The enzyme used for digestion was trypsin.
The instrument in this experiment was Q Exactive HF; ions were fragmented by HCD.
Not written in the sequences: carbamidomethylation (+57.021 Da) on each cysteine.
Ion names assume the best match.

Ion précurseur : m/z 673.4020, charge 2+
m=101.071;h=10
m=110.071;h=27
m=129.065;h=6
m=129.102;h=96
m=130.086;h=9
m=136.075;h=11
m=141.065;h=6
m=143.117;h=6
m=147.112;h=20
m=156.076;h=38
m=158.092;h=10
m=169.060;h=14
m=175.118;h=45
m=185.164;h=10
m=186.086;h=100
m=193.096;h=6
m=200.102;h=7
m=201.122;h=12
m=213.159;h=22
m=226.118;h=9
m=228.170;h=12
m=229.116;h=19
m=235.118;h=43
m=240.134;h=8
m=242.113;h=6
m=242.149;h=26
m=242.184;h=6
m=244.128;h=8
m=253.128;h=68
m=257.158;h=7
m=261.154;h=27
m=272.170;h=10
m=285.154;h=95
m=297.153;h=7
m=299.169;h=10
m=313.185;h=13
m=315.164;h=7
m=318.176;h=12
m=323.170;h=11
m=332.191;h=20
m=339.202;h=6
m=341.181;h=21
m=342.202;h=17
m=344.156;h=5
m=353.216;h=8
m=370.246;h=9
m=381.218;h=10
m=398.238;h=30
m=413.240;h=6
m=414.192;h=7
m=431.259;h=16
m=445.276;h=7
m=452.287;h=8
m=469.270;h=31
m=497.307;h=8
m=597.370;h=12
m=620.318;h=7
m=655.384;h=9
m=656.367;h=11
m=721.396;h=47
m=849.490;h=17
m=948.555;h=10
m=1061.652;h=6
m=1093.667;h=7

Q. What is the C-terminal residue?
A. That is histidine (H).

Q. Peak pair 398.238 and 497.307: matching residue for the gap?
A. The separation is 99.069, consistent with valine (V) at residue mass 99.068.

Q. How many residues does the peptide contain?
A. Residues: 13.

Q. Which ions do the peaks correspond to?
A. 156.076 (y1 +H) | 253.128 (y2 +P) | 721.396 (y7) | 849.490 (y8 +K) | 948.555 (y9 +V) | 186.086 (b2 +GQ) | 285.154 (b3 +V) | 398.238 (b4 +L) | 497.307 (b5 +V) | 1093.667 (b11) | 235.118 (y2-H2O) | 169.060 (b2-NH3) | 353.216 (b7-NH3²⁺) | 158.092 (a2) | 257.158 (a3) | 370.246 (a4) | 185.164 (int(VL-CO)) | 213.159 (int(VL)) | 226.118 (int(GSV-H2O)) | 228.170 (int(VK)) | 242.113 (int(PGS)) | 244.128 (int(GSV)) | 341.181 (int(PGSV)) | 101.071 (imm Q) | 110.071 (imm H)

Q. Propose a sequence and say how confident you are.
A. GQVLVKPGSVKPH
Chance of being right: 99%

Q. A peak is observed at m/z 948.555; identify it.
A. m/z 948.555 is y9: the last 9 residues (VKPGSVKPH), charge 1+.

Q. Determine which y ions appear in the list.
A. y1, y2, y7, y8 and y9.

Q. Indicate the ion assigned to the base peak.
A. m/z 186.086 represents b2, namely the first 2 residues (GQ), charge 1+.

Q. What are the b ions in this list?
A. b2, b3, b4, b5 and b11.